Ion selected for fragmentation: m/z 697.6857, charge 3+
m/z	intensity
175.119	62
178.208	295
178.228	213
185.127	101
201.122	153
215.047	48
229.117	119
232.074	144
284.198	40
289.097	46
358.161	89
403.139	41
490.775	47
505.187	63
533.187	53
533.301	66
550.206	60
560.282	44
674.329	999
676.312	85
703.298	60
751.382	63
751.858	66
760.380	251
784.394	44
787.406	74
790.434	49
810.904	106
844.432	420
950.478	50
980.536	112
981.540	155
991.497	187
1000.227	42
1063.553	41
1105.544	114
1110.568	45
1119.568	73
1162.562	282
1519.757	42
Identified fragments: 533.301 y4, 790.434 y7 +GSL, 950.478 y8 +C[+57.0215], 1063.553 y9 +L, 1519.757 y14, 760.380 y14^2+, 810.904 y15^2+ +T, 229.117 b2 +DL, 358.161 b3 +E, 751.382 y14-H2O^2+, 751.858 y14-NH3^2+, 201.122 a2
Potential peptides: {"DLELTPNSGTLC[+57.0215]GSLSGK[+114.0429]K": "70%", "DLELTPNSGTLC[+57.0215]GSLSGKK[+114.0429]": "20%"}
Protein: MAGUK p55 subfamily member 2 (MPP2, Q14168)
Residues: 323-341
Taxon: Homo sapiens
Measured neutral mass: 2090.035 Da
Looks chimeric with: AC[+57.0215]GNFGIPC[+57.0215]ELR (2+), giving 175.119 y1, 232.074 b2, 289.097 b3, 403.139 b4, 550.206 b5, 674.329 y5, 844.432 y7, 991.497 y8, 1105.544 y9, 1162.562 y10

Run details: In terms of species, the sample is from Homo sapiens. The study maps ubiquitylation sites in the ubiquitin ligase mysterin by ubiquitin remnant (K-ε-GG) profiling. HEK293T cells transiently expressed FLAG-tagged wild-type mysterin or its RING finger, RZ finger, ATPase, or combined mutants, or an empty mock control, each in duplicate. Experimental condition: strain: HEK293T; material: cells; genotype: mysterin RING finger and ATPase mutant (H4014N/K2426A/K2775A) overexpression; extract: K-ε-GG ubiquitin remnant peptide enrichment. The proteins underwent trypsin digestion. Tandem mass spectra were obtained on Orbitrap Fusion Lumos by means of HCD fragmentation.